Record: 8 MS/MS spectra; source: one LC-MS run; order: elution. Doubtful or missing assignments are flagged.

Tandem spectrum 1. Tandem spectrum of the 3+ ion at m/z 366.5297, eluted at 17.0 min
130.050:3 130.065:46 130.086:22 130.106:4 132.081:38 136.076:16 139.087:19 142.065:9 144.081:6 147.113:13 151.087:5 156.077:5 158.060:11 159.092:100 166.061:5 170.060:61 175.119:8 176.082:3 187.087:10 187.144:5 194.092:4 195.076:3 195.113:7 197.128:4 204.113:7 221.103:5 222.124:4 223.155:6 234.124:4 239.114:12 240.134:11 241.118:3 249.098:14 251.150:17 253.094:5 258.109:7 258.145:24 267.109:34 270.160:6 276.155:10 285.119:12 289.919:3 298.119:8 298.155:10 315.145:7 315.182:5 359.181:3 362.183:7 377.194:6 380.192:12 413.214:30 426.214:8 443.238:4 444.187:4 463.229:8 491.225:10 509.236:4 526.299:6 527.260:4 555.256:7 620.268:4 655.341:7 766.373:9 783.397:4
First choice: KWQELHEK
Estimated probability: 95%
Modified residues: none
Protein's organism: Equus caballus
Fragment assignments:
- 147.113: y1
- 276.155: y2
- 413.214: y3
- 526.299: y4
- 655.341: y5
- 783.397: y6
- 315.182: b2
- 443.238: b3
- 222.124: b3^2
- 130.086: y1-NH3
- 258.145: y2-H2O
- 766.373: y6-NH3
- 298.155: b2-NH3
- 426.214: b3-NH3
- 555.256: b4-NH3
- 362.183: internal-ELH-H2O
- 380.192: internal-ELH
- 444.187: internal-WQE
- 509.236: internal-ELHE
- 159.092: immonium W

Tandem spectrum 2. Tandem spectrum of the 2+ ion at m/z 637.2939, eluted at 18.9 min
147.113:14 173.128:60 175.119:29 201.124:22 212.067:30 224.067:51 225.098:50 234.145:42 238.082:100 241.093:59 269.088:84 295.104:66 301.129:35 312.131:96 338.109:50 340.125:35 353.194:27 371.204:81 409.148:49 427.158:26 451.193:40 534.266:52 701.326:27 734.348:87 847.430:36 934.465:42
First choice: D(-18.01)GGGASLAEYHSK
Estimated probability: 85%
Modified residues: dehydration on D1
Protein's organism: Equus caballus
Fragment assignments:
- 147.113: y1
- 234.145: y2
- 371.204: y3
- 534.266: y4
- 734.348: y6
- 847.430: y7
- 934.465: y8
- 212.067: b3
- 269.088: b4
- 340.125: b5
- 427.158: b6
- 353.194: y3-H2O
- 409.148: b6-H2O
- 241.093: a4
- 312.131: a5
- 173.128: internal-SL-CO
- 201.124: internal-SL
- 225.098: internal-HS
- 301.129: internal-YH

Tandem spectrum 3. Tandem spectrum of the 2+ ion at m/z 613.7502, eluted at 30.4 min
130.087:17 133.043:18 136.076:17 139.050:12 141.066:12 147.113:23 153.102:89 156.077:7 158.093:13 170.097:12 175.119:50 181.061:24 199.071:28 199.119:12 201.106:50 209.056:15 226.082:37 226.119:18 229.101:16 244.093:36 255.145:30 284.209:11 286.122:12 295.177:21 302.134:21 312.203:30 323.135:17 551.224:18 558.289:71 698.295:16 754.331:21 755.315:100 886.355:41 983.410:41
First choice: ENPMGFSC(+57.02)Q(+0.98)R
Estimated probability: 98%
Modified residues: carbamidomethylation on C8 and deamidation on Q9
Protein's organism: Equus caballus
Fragment assignments:
- 175.119: y1
- 551.224: y4
- 698.295: y5
- 755.315: y6
- 886.355: y7
- 983.410: y8
- 244.093: b2
- 158.093: y1-NH3
- 226.082: b2-H2O
- 323.135: b3-H2O
- 286.122: internal-PMG
- 133.043: immonium C(cam)

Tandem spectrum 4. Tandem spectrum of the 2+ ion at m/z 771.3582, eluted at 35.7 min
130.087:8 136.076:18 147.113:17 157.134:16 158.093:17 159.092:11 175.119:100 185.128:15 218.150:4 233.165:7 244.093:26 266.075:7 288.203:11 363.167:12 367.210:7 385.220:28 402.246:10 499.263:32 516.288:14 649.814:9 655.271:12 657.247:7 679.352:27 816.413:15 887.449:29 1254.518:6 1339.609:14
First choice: AGDFLEAHYNNLR and a sodium ion in place of a proton (+21.982 Da), position not fixed by the fragments
Estimated probability: 90%
Protein's organism: Equus caballus
Fragment assignments:
- 175.119: y1
- 288.203: y2
- 402.246: y3
- 516.288: y4
- 679.352: y5
- 816.413: y6
- 887.449: y7
- 649.814: y10^2
- 244.093: b3
- 655.271: b6
- 1254.518: b11
- 158.093: y1-NH3
- 385.220: y3-NH3
- 499.263: y4-NH3
- 136.076: immonium Y

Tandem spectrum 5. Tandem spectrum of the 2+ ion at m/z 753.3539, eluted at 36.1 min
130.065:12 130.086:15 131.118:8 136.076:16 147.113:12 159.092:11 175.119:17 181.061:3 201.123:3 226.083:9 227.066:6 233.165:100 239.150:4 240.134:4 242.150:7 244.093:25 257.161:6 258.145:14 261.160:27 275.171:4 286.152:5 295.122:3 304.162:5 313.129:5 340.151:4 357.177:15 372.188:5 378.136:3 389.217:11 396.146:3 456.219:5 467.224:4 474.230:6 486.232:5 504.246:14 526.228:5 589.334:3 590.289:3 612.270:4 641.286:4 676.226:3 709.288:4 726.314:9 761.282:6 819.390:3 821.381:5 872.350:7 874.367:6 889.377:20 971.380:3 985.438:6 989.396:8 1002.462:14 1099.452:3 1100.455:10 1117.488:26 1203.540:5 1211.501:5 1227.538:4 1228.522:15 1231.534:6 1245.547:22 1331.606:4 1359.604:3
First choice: no confident match

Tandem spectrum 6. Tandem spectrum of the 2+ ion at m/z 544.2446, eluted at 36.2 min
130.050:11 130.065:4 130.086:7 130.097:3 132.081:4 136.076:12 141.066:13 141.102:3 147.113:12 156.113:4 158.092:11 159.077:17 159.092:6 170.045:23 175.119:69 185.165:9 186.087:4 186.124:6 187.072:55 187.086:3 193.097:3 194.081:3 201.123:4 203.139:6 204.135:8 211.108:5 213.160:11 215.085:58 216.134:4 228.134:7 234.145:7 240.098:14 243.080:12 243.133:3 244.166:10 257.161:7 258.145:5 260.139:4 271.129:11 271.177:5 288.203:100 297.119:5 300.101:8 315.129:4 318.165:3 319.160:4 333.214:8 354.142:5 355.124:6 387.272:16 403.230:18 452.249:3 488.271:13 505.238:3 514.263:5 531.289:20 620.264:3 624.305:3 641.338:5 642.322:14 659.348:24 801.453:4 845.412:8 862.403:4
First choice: C(+39.99)VGEQQDIR
Estimated probability: 75%
Fragment assignments:
- 175.119: y1
- 288.203: y2
- 403.230: y3
- 531.289: y4
- 659.348: y5
- 845.412: y7
- 243.080: b2
- 300.101: b3
- 158.092: y1-NH3
- 271.177: y2-NH3
- 514.263: y4-NH3
- 641.338: y5-H2O
- 642.322: y5-NH3
- 215.085: a2
- 159.077: internal-GE-CO
- 187.072: internal-GE
- 297.119: internal-GEQ-H2O
- 315.129: internal-GEQ

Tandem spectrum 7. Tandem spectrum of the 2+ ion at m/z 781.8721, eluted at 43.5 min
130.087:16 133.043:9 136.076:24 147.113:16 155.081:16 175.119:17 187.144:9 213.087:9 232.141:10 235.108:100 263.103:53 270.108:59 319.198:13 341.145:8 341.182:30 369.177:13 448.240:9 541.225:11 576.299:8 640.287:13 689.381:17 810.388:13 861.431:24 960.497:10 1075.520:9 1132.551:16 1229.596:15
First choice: DFAPGDVGDLQETAK
Estimated probability: 99%
Modified residues: none
Protein's organism: Equus caballus
Fragment assignments:
- 147.113: y1
- 319.198: y3
- 448.240: y4
- 576.299: y5
- 689.381: y6
- 861.431: y8
- 960.497: y9
- 1075.520: y10
- 1132.551: y11
- 1229.596: y12
- 263.103: b2
- 130.087: y1-NH3
- 235.108: a2
- 155.081: internal-PG
- 270.108: internal-PGD
- 341.145: internal-APGD
- 369.177: internal-PGDV
- 541.225: internal-PGDVGD

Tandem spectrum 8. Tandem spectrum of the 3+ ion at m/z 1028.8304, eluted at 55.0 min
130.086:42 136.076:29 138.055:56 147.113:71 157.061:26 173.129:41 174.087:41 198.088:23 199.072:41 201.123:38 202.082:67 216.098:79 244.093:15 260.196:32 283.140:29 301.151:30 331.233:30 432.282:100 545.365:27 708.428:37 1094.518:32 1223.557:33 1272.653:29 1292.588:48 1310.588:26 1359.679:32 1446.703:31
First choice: NSVNELSHNVESISQSSSSN(+0.98)FQYITALK
Estimated probability: 70%
Other candidates: NSVNELSHNVESISQSSSSNFQ(+0.98)YITALK (prob. 25%)
Localization is not certain.
Protein's organism: Equus caballus
Fragment assignments for the leading candidate:
- 147.113: y1
- 260.196: y2
- 331.233: y3
- 432.282: y4
- 545.365: y5
- 708.428: y6
- 1272.653: y11
- 1359.679: y12
- 1446.703: y13
- 202.082: b2
- 301.151: b3
- 1094.518: b10
- 1223.557: b11
- 1310.588: b12
- 130.086: y1-NH3
- 283.140: b3-H2O
- 1292.588: b12-H2O
- 174.087: a2
- 173.129: internal-LS-CO
- 198.088: internal-SQ-H2O
- 201.123: internal-LS
- 216.098: internal-SQ
- 244.093: internal-NE
- 136.076: immonium Y

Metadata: The sample was prepared from Equus caballus. The sample: material: synovial fluid; health: osteoarthritis; extract: ProteoMiner low-abundance protein enrichment, on-bead tryptic digest. Peptides were generated by digestion with trypsin. Instrument for these spectra: Q Exactive.